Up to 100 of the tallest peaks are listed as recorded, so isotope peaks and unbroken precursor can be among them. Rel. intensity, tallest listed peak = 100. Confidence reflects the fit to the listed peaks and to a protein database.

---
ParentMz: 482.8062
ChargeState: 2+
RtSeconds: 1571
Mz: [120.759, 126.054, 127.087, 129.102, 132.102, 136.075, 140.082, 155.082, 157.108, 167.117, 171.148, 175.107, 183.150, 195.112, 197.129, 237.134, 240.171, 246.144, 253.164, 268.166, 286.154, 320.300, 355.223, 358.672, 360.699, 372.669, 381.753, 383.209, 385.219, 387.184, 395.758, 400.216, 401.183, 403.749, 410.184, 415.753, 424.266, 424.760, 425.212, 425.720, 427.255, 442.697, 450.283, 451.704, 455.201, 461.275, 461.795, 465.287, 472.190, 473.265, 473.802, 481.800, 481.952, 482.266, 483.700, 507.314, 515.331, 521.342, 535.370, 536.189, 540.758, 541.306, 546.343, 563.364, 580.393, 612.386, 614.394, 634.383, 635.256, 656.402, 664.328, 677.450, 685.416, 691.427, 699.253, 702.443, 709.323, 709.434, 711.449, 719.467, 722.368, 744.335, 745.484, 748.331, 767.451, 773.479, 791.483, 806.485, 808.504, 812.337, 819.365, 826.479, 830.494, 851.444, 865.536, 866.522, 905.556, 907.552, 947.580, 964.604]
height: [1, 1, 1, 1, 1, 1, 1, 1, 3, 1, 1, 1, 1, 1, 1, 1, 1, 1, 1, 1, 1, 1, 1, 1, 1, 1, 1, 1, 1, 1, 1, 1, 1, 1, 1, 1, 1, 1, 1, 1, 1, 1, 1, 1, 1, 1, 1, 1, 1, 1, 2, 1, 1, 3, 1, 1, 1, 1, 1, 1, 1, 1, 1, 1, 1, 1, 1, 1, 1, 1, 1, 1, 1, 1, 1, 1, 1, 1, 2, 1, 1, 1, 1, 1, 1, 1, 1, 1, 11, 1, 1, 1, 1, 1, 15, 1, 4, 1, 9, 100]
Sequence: RPPVLRAGV
Conf.: 0.90
Formula: C43H77N15O10
Cleavages seen: 8 of 8
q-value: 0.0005
Order taken from the database: none
Annotation:
- y2+, 175.107
- b2-NH3+, 237.134
- y3+, 246.144
- y4-NH3+, 385.219
- b7++, 395.758
- b8-NH3++, 415.753
- b8++, 424.266
- b4+, 450.283
- precursor-H2O++, 473.802
- y5+, 515.331
- a5+, 535.370
- b5-NH3+, 546.343
- b5+, 563.364
- y6+, 614.394
- b6-NH3+, 702.443
- y7+, 711.449
- b6+, 719.467
- b7-NH3+, 773.479
- y8-NH3+, 791.483
- y8+, 808.504
- b8-NH3+, 830.494
- precursor+, 964.604

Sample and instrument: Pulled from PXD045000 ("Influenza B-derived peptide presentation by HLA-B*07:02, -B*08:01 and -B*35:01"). The material is from Homo sapiens. Recorded for this sample: strain: C1R.B*07:02; material: B-lymphoblastoid cells; genotype: transfected with HLA-B*07:02; treatment: uninfected; extract: HLA class I peptides immunopurified with W6/32 antibody; fraction: pool 3. Digestion: none; peptides measured without protease treatment. Acquisition instrument: Q Exactive.